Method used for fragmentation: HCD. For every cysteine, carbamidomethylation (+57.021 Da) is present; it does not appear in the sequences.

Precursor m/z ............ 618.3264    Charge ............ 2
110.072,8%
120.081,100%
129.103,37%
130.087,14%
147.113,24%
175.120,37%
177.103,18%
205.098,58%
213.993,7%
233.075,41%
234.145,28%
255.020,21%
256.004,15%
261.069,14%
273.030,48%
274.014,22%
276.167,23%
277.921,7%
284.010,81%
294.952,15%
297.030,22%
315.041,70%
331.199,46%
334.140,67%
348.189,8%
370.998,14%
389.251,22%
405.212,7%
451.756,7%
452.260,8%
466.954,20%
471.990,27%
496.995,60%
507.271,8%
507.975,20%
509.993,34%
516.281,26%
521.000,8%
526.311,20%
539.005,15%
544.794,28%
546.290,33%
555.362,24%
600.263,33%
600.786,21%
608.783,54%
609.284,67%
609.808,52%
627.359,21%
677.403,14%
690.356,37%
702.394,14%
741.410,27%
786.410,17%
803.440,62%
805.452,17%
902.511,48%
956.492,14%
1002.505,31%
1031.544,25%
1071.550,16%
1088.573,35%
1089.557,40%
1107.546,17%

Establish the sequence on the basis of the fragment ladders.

The precursor sits at m/z 618.3264 with charge 2+, so the neutral mass is 1234.638 Da.

y series, C-terminal residue first, counted from water plus a proton (19.018):
y1 147.113: +128.095 = K
y2 234.145: +87.032 = S
y3 348.189: +114.044 = N
y5 546.290: +198.101 = tentatively P + T, order unknown
y6 702.394: +156.104 = R
y7 803.440: +101.046 = T
y8 902.511: +99.071 = V
y9 1031.544: +129.033 = E
y10 1088.573: +57.029 = G
Remainder from the last y ion to MH+: 147.07 = F

Reading from the N-terminal end, the b series starts at a proton (1.007):
b2 205.098: +204.091 = tentatively F + G, order unknown
b3 334.140: +129.042 = E
b? 690.356: +356.216 = a stretch that the mass alone does not identify
b? 1002.505: +312.149 = a stretch that the mass alone does not identify
Difference between MH+ less water and the last b ion: 215.13 = tentatively K + S, order unknown

Sequence with mass gaps: FGEVTR[198.101 Da]NSK.

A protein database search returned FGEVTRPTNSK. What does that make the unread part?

198.101 = PT (calculated 198.100)
Calculated mass 1234.631 Da; observed 1234.638 Da.

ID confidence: almost certain, 99%
Explained peaks:
y1 147.11
y2 234.15
y3 348.19
y5 546.29
y6 702.39
y7 803.44
y8 902.51
y8 2+ 451.76
y9 1031.54
y9 2+ 516.28
y10 1088.57
y10 2+ 544.79
b2 205.10
b3 334.14
b6 690.36
b9 1002.51
y1-H2O 129.10
y1-NH3 130.09
y7-NH3 786.41
y9-H2O 2+ 507.27
y10-NH3 1071.55
a2 177.10
p-NH3 2+ 609.81
immonium F 120.08